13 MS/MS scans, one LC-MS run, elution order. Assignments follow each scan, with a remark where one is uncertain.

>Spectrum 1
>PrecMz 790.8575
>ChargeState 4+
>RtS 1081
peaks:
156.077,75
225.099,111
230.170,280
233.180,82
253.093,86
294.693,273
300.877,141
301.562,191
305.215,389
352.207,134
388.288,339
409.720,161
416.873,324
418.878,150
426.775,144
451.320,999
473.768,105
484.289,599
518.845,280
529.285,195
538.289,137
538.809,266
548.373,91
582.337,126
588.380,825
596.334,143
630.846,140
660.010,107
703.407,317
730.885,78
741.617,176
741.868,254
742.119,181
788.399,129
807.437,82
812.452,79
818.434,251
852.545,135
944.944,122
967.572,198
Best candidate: [Acetyl]-MEFFIS[Phospho]MSETIK[TMTpro]Y[Phospho]NDDDHK[TMTpro] 0.15; else [Acetyl]-MEFFISMS[Phospho]ETIK[TMTpro]Y[Phospho]NDDDHK[TMTpro] 0.10; else [Acetyl]-MEFFISMSET[Phospho]IK[TMTpro]Y[Phospho]NDDDHK[TMTpro] 0.05; else [Acetyl]-MEFFIS[Phospho]MS[Phospho]ETIK[TMTpro]YNDDDHK[TMTpro] 0.05; else other 0.65
Same sequence; the site is what is uncertain.
Annotated peaks (first sequence): 451.320 y1 | 588.380 y2 | 294.693 y2^2 | 703.407 y3 | 352.207 y3^2 | 818.434 y4 | 409.720 y4^2 | 305.215 whole tag

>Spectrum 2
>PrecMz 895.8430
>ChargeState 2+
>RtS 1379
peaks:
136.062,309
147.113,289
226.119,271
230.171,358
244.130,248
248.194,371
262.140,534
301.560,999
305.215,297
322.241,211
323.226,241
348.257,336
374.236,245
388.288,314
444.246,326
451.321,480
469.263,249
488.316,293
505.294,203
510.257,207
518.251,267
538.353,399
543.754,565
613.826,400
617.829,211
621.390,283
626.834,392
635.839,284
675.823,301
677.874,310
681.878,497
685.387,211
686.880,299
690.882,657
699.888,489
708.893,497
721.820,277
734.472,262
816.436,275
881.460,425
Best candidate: unknown

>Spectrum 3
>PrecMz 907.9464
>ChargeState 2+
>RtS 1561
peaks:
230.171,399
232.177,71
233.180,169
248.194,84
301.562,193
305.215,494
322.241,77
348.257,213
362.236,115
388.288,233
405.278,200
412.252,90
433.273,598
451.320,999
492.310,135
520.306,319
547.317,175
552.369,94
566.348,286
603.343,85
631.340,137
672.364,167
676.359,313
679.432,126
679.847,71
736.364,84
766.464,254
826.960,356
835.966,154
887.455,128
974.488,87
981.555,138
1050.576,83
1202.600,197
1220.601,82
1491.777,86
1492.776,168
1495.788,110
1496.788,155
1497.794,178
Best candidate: [TMTpro]-QSM[Oxidation]S[Phospho]SQSLDK[TMTpro] 0.95
Mods: a TMTpro tag on the N-terminus, oxidation on M3, phosphorylation on S4 and a TMTpro tag on K10; Calculated monoisotopic mass: 1813.8778 Da; Mass error: +0.2 ppm; Intensity explained: 47%; Source protein: Amyloid-beta A4 precursor protein-binding family A member 1 (Apba1, B2RUJ5)
Annotated peaks: 451.320 y1 | 566.348 y2 | 679.432 y3 | 766.464 y4 | 981.555 y6 | 433.273 b1 | 520.306 b2 | 1050.576 y7-H3PO4 | 603.343 b3-CH4SO | 736.364 b4-H3PO4 | 405.278 a1 | 492.310 a2 | 305.215 whole tag

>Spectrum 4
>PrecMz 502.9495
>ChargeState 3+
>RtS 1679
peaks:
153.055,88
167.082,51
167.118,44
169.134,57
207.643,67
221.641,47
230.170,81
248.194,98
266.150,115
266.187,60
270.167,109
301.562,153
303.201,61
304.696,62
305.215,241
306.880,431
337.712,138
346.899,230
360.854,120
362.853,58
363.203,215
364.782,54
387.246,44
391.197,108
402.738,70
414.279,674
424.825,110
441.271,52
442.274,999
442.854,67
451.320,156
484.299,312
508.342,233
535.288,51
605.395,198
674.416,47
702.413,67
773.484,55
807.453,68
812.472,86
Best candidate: [TMTpro]-HPPVS[Phospho]PGK[TMTpro] 0.95
Mods: a TMTpro tag on the N-terminus, phosphorylation on S5 and a TMTpro tag on K8; Calculated monoisotopic mass: 1505.8253 Da; Mass error: +0.9 ppm; Intensity explained: 57%; Source protein: Ankyrin-2 (Ank2, Q8C8R3)
Annotated peaks: 451.320 y1 | 508.342 y2 | 605.395 y3 | 303.201 y3^2 | 442.274 b1 | 221.641 b1^2 | 270.167 b2^2 | 674.416 y4-H3PO4 | 337.712 y4-H3PO4^2 | 773.484 y5-H3PO4 | 387.246 y5-H3PO4^2 | 484.299 y7-H3PO4^2 | 402.738 b5-H3PO4^2 | 414.279 a1 | 305.215 whole tag

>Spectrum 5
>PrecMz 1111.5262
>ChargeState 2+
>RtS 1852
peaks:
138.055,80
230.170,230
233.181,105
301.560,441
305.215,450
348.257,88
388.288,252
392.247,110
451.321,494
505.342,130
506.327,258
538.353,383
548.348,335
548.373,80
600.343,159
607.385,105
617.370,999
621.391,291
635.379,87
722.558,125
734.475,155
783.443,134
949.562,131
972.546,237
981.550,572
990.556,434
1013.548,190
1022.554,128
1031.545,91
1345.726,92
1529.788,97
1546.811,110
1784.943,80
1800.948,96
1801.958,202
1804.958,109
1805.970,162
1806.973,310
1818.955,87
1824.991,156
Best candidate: [TMTpro]-SRSPS[Phospho]TES[Phospho]QLM[Oxidation]SK[TMTpro] 0.35; else [TMTpro]-SRSPST[Phospho]ES[Phospho]QLM[Oxidation]SK[TMTpro] 0.20; else [TMTpro]-SRS[Phospho]PSTES[Phospho]QLM[Oxidation]SK[TMTpro] 0.20; else [TMTpro]-SRSPS[Phospho]T[Phospho]ESQLM[Oxidation]SK[TMTpro] 0.10; else other 0.15
Same sequence; the site is what is uncertain.
Source protein: Beta-adducin (Add2, Q9QYB8)
Annotated peaks (first sequence): 451.321 y1 | 538.353 y2 | 392.247 b1 | 548.348 b2 | 635.379 b3 | 621.391 y3-CH4SO | 734.475 y4-CH4SO | 617.370 b3-H2O | 1031.545 b7-H3PO4 | 607.385 a3 | 305.215 whole tag

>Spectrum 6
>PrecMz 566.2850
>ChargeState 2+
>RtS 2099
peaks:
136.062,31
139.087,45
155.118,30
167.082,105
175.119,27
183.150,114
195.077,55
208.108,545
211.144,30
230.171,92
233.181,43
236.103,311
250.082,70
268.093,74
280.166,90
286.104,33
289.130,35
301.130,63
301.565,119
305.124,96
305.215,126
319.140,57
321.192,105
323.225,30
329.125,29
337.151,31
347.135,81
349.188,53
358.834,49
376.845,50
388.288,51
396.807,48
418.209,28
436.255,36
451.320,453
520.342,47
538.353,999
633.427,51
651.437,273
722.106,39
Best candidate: [Acetyl]-SSS[Phospho]PLSK[TMTpro] 0.55; else [Acetyl]-SS[Phospho]SPLSK[TMTpro] 0.15; else other 0.30
Same sequence; the site is what is uncertain.
Annotated peaks (first sequence): 451.320 y1 | 538.353 y2 | 651.437 y3 | 520.342 y2-H2O | 633.427 y3-H2O | 286.104 b3-H3PO4 | 183.150 int(PL-CO) | 211.144 int(PL) | 305.215 whole tag

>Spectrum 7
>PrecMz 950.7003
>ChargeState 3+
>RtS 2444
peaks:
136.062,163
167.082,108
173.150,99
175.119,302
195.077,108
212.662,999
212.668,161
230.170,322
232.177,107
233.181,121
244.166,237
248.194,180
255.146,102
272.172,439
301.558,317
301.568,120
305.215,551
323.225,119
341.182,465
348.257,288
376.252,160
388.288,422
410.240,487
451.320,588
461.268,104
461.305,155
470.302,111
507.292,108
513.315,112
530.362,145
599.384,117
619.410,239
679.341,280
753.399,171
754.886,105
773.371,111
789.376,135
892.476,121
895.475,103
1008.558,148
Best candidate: unknown

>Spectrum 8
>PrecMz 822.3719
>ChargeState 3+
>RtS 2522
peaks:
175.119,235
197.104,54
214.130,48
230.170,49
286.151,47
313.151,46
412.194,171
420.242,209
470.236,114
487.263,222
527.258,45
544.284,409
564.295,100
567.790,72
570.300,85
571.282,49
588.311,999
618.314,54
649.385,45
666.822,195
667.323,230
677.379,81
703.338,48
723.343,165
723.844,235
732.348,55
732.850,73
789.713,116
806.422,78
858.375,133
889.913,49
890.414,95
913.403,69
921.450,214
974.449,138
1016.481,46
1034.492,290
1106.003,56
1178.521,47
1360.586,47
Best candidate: [TMTpro]-DSGLEDGRES[Phospho]PSFDTPSQR as its M+1 isotope 0.90
Mods: a TMTpro tag on the N-terminus and phosphorylation on S10; Calculated monoisotopic mass: 2463.0876 Da; Intensity explained: 73%
Annotated peaks: 175.119 y1 | 487.263 y4 | 588.311 y5 | 703.338 y6 | 1034.492 y9 | 420.242 b1 | 564.295 b3 | 677.379 b4 | 806.422 b5 | 921.450 b6 | 567.790 b8^2 | 286.151 y2-NH3 | 470.236 y4-NH3 | 570.300 y5-H2O | 571.282 y5-NH3 | 1016.481 y9-H2O | 723.343 y13-H3PO4^2 | 666.822 b10-H3PO4^2 | 889.913 b14-H3PO4^2 | 649.385 a4 | 214.130 int(GR) | 313.151 int(PSQ) | 667.323 b10-H3PO4^2 iso1 | 723.844 y13-H3PO4^2 iso1 | 890.414 b14-H3PO4^2 iso1

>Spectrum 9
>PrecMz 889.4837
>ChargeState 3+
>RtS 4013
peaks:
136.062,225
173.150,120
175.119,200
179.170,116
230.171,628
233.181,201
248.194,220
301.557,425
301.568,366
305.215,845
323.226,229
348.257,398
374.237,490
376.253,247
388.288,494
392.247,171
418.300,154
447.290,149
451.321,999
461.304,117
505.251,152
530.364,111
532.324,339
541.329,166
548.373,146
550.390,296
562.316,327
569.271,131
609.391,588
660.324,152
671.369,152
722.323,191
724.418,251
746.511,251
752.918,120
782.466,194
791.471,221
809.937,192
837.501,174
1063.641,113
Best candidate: [TMTpro]-AADK[TMTpro]S[Phospho]PESQNLIDGTK[TMTpro] 0.80; else [TMTpro]-AADK[TMTpro]SPES[Phospho]QNLIDGTK[TMTpro] 0.15
Same sequence; the site is what is uncertain.
Annotated peaks (first sequence): 451.321 y1 | 609.391 y3 | 724.418 y4 | 837.501 y5 | 376.253 b1 | 447.290 b2 | 562.316 b3 | 1063.641 b5-H3PO4 | 532.324 b5-H3PO4^2 | 752.918 b9-H3PO4^2 | 809.937 b10-H3PO4^2 | 348.257 a1 | 305.215 whole tag

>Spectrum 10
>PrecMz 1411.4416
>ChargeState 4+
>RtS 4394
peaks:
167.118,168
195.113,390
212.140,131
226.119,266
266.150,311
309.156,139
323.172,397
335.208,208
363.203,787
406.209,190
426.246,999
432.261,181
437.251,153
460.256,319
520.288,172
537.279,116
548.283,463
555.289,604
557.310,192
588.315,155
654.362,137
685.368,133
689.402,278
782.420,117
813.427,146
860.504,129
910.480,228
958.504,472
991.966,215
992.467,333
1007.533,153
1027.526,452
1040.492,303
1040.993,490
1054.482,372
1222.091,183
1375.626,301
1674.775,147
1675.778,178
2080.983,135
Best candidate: unknown

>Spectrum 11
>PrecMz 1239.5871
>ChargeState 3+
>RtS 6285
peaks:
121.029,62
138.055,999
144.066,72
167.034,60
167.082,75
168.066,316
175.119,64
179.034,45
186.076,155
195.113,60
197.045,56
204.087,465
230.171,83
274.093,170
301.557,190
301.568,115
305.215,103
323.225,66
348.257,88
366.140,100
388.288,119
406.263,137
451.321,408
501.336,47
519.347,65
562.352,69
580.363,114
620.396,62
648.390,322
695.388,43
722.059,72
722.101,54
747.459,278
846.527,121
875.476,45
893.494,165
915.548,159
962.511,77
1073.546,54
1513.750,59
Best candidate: none found

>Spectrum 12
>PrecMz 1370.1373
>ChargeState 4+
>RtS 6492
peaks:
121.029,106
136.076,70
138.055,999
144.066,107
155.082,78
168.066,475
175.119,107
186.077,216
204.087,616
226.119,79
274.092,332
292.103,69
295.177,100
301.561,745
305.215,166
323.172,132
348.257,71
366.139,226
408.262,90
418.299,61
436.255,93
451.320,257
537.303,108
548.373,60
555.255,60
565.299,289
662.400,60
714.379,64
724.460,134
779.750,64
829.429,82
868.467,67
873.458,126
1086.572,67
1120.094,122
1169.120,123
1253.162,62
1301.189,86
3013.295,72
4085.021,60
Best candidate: unidentified

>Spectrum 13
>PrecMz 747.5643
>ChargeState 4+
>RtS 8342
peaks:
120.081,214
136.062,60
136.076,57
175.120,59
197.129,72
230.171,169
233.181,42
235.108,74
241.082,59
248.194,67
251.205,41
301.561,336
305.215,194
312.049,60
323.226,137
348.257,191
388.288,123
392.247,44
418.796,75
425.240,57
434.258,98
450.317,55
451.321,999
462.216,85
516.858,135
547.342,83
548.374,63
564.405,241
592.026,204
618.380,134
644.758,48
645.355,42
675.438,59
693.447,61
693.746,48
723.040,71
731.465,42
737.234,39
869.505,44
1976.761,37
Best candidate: not identified

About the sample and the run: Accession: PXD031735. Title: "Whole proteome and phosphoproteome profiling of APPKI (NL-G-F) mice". In terms of species, the sample is from Mus musculus. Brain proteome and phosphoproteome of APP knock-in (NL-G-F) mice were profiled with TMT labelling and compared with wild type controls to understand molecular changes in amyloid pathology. Brains lysed, digested, labeled with 16 TMT tags and pooled; basic pH RP fractionation, 95% phosphopeptide enrichment and 5% whole proteome; nano-LC 2.5 h (proteome) or 4 h (phospho) gradient on Q Exactive HF. Sample conditions: material: brain. Protease for the digest: trypsin. Peptides were fragmented with HCD and the spectra were recorded on Q Exactive HF.